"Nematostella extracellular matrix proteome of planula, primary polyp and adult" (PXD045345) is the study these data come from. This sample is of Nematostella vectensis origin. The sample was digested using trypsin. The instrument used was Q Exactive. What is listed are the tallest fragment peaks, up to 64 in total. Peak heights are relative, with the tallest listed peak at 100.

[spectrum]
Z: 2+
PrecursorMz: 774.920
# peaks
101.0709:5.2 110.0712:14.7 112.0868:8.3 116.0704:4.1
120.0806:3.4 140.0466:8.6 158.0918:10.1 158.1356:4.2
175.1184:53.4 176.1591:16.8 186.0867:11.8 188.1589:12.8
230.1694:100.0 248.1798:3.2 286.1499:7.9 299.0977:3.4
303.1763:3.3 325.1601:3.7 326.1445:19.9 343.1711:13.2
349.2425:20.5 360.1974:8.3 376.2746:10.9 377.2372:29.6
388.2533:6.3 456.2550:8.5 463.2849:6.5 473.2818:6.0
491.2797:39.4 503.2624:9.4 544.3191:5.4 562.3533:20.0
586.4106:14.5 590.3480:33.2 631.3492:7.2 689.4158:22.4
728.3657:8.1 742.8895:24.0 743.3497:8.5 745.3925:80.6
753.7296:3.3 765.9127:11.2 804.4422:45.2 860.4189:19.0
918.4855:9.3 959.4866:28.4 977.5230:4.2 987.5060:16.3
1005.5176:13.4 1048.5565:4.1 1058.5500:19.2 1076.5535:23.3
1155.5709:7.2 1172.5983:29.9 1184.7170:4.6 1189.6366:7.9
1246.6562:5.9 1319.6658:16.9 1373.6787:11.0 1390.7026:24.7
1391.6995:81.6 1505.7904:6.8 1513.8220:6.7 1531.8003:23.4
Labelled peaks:
175.12: y1 +R
303.18: y2 +Q
360.20: y3 +G
473.28: y4 +L
544.32: y5 +A
631.35: y6 +S
745.39: y7 +N
860.42: y8 +D
959.49: y9 +V
1058.55: y10 +V
1172.60: y11 +N
377.24: b1 +[+229.1629]-F
491.28: b2 +N
590.35: b3 +V
689.42: b4 +V
804.44: b5 +D
918.49: b6 +N
1005.52: b7 +S
1076.55: b8 +A
1189.64: b9 +L
1246.66: b10 +G
158.09: y1-NH3
286.15: y2-NH3
343.17: y3-NH3
456.26: y4-NH3
728.37: y7-NH3
1155.57: y11-NH3
987.51: b7-H2O
349.24: a1
463.28: a2
562.35: a3
977.52: a7
1048.56: a8
765.91: precursor-H2O^2
186.09: internal-GQ
101.07: Imm-Q
112.09: Imm-R-NH3
120.08: Imm-F
230.17: whole tag
Plausible peptides:
- [+229.1629]-FNVVDNSALGQR, probability 99%
Modifications: a TMT 6/10/11-plex tag on the N-terminus; Molecular formula: C64[13C]4H110N19[15N]O21; Calculated monoisotopic mass: 1547.8259 Da; Share of listed intensity explained: 69%; Bond coverage: 11 of 11; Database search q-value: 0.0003; Source protein: Large ribosomal subunit protein uL14m (NEMVEDRAFT_v1g89018, A7RPT1); Location: 4-15; Precursor neutral mass: 1547.825 Da